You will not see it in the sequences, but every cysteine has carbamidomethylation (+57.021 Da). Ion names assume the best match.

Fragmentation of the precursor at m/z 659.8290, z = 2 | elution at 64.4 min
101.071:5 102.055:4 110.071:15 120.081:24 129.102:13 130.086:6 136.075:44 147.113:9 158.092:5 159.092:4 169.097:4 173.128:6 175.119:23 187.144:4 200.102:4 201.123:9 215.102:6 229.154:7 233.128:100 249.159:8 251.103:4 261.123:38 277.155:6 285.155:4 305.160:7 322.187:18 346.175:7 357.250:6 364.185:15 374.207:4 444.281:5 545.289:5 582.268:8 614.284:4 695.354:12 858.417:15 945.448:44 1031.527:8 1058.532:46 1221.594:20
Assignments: 102.06 (imm(E)), 120.08 (imm(F)), 136.08 (imm(Y)), 158.09 (y1-NH3+), 173.13 (int(LS-CO)), 175.12 (y1+), 201.12 (int(LS)), 233.13 (a2+), 249.16 (int(YL-CO)), 251.10 (int(SY)), 261.12 (b2+), 277.16 (int(YL)), 305.16 (y2-NH3+), 322.19 (y2+), 346.18 (int(YLS-H2O)), 364.19 (int(YLS)), 374.21 (b3+), 582.27 (y4+), 695.35 (y5+), 858.42 (y6+), 945.45 (y7+), 1058.53 (y8+), 1221.59 (y9+)
Potential peptides:
* PYLSYLMEFR, probability 0.99
Monoisotopic mass: 1317.6427 Da | Mass error: +0.5 ppm | Bonds covered: 8 of 9 | From protein: Coronin-2B (CORO2B, Q9UQ03) | Protein positions: 305-314 | Species: Homo sapiens | Neutral mass: 1317.643 Da | Residues the ladder does not order: M7-E8

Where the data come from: Source organism: Homo sapiens. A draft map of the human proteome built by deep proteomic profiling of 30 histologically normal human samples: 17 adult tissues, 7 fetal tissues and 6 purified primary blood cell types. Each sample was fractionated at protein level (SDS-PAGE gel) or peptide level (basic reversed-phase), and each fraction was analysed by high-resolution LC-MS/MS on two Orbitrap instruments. Recorded for this sample: clinical group: histologically normal; time: fetal; material: brain; extract: SDS-PAGE gel protein fractionation; method: gel fractionation, LTQ Orbitrap Velos; fraction: 13. The protein sample was treated with trypsin for digestion. Which fragmentation method? HCD.